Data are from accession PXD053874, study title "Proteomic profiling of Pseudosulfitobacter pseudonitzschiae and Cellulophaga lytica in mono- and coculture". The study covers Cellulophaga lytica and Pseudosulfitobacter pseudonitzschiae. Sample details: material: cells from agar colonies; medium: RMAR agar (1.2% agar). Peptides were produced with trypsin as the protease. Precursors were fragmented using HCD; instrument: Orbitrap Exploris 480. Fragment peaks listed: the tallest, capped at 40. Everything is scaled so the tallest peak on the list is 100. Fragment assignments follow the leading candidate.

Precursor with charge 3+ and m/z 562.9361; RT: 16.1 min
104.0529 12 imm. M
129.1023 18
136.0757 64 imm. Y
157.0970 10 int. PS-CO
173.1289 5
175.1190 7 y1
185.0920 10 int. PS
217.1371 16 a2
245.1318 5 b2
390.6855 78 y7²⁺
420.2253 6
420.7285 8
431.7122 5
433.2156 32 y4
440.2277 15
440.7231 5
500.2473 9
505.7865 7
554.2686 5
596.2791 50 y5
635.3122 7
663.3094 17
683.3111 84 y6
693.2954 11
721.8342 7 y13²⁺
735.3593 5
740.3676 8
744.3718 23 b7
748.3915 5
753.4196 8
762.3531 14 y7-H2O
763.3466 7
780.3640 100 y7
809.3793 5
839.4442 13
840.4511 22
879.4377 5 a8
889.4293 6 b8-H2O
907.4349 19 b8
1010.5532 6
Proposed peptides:
- MLKEQGGYPSYGNSR (prob. 0.99)
Elemental formula: C72H111N21O24S; Precursor mass error: +2.0 ppm; Matched intensity: 73%; Cleavages seen: 7 of 14; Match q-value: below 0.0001; Protein: NADPH-dependent FMN reductase-like domain-containing protein (Celly_3132, F0RDZ4); Precursor neutral mass: 1685.786 Da; Residues whose order the peaks leave open: M1-L2, K3-G7, G12-S14